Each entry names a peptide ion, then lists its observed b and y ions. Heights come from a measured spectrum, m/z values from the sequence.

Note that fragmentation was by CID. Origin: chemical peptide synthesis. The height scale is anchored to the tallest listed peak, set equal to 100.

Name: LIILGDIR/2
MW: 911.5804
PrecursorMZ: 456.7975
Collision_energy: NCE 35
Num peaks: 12
175.119 4 y1
227.175 40 b2
288.203 30 y2
340.259 42 b3
343.713 12 y6(2+)
400.255 1 y7(2+)
403.230 3 y3
460.251 1 y4
510.365 2 b5
573.336 37 y5
625.392 2 b6
686.420 100 y6

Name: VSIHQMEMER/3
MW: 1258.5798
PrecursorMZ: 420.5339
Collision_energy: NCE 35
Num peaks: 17
175.119 3 y1
187.108 8 b2
304.162 3 y2
348.679 2 b6(2+)
412.175 9 y6(2+)
413.200 3 b7(2+)
435.202 10 y3
437.251 2 b4
480.705 11 y7(2+)
537.247 41 y8(2+)
543.241 1 b9(2+)
564.245 7 y4
565.309 4 b5
580.763 100 y9(2+)
695.285 2 y5
696.350 1 b6
823.344 2 y6

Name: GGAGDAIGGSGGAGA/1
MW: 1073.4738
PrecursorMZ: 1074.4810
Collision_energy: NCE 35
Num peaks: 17
429.173 4 b6
476.210 7 y7
533.231 76 y8
542.257 7 b7
599.278 11 b8
646.315 51 y9
656.300 15 b9
717.353 31 y10
743.332 29 b10
800.353 16 b11
832.380 4 y11
857.375 18 b12
889.401 20 y12
928.412 100 b13
960.438 11 y13
985.433 55 b14
1017.460 5 y14

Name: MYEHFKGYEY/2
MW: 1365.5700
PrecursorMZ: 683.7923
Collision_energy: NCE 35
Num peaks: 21
295.111 9 b2
311.124 4 y2
424.154 8 b3
472.219 10 y7(2+)
474.187 3 y3
528.734 8 b8(2+)
531.209 2 y4
536.740 19 y8(2+)
561.213 19 b4
593.255 100 b9(2+)
618.272 23 y9(2+)
659.304 18 y5
708.281 23 b5
806.372 37 y6
836.376 16 b6
893.397 5 b7
943.431 44 y7
1056.461 28 b8
1072.473 19 y8
1185.503 10 b9
1235.537 5 y9

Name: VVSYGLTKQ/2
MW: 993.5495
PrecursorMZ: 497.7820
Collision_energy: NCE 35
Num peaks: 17
147.076 20 y1
199.144 25 b2
275.171 6 y2
286.176 6 b3
376.219 11 y3
398.714 5 y7(2+)
424.747 10 b8(2+)
448.248 3 y8(2+)
449.239 3 b4
489.303 54 y4
546.325 23 y5
619.345 10 b6
709.388 11 y6
720.393 12 b7
796.420 93 y7
848.488 100 b8
895.488 2 y8

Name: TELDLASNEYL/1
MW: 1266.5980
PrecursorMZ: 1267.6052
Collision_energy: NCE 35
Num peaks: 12
459.209 2 b4
572.293 3 b5
625.283 16 y5
643.330 16 b6
696.320 10 y6
730.362 8 b7
809.404 20 y7
844.405 9 b8
924.431 4 y8
973.447 95 b9
1037.515 12 y9
1136.511 100 b10

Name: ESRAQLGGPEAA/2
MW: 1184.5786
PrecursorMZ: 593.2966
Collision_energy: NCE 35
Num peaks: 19
343.185 1 b6(2+)
373.183 4 b3
387.187 10 y4
444.209 9 y5
448.733 2 b9(2+)
485.259 3 y10(2+)
501.230 16 y6
513.254 39 b10(2+)
528.775 6 y11(2+)
548.773 100 b11(2+)
572.279 27 b5
614.314 14 y7
685.363 26 b6
742.373 18 y8
799.406 15 b8
813.410 4 y9
896.458 1 b9
969.511 1 y10
1025.501 6 b10

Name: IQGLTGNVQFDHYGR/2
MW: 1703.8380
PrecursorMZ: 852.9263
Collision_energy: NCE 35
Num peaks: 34
242.150 2 b2
299.171 12 b3
395.204 20 y3
412.255 4 b4
461.712 8 y7(2+)
511.246 2 y8(2+)
513.303 5 b5
532.263 61 y4
568.268 2 y9(2+)
570.325 3 b6
596.778 3 y10(2+)
647.290 56 y5
655.828 3 b12(2+)
684.367 4 b7
703.844 15 y12(2+)
732.355 100 y13(2+)
737.360 3 b13(2+)
765.870 11 b14(2+)
783.436 18 b8
794.358 51 y6
796.384 25 y14(2+)
911.495 13 b9
922.417 68 y7
1021.485 27 y8
1058.563 7 b10
1135.528 19 y9
1173.590 27 b11
1192.549 54 y10
1293.597 54 y11
1310.649 14 b12
1406.681 3 y12
1463.703 29 y13
1473.712 13 b13
1530.734 4 b14

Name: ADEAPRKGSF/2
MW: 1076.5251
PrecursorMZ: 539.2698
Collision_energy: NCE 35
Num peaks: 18
166.086 2 y1
187.071 15 b2
253.118 1 y2
316.114 17 b3
346.198 5 y6(2+)
381.716 40 y7(2+)
387.151 10 b4
413.214 4 b8(2+)
438.235 8 y4
446.238 100 y8(2+)
456.730 6 b9(2+)
503.751 26 y9(2+)
594.336 3 y5
640.305 3 b6
691.389 65 y6
762.426 22 y7
768.400 6 b7
891.468 4 y8

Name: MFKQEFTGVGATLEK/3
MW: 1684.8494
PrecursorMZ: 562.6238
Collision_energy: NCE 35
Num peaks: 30
276.155 4 y2
279.116 5 b2
332.660 2 b5(2+)
359.211 8 y7(2+)
387.721 5 y8(2+)
389.239 4 y3
406.194 9 b6(2+)
407.211 4 b3
438.245 12 y9(2+)
456.718 19 b7(2+)
485.229 11 b8(2+)
490.287 11 y4
511.779 5 y10(2+)
534.763 40 b9(2+)
535.270 28 b4
598.792 4 b11(2+)
618.346 100 y6
640.330 5 y12(2+)
649.316 2 b12(2+)
664.312 5 b5
704.378 28 y13(2+)
705.858 6 b13(2+)
717.414 13 y7
770.379 13 b14(2+)
774.436 36 y8
777.912 27 y14(2+)
811.381 9 b6
875.483 13 y9
912.428 6 b7
969.450 7 b8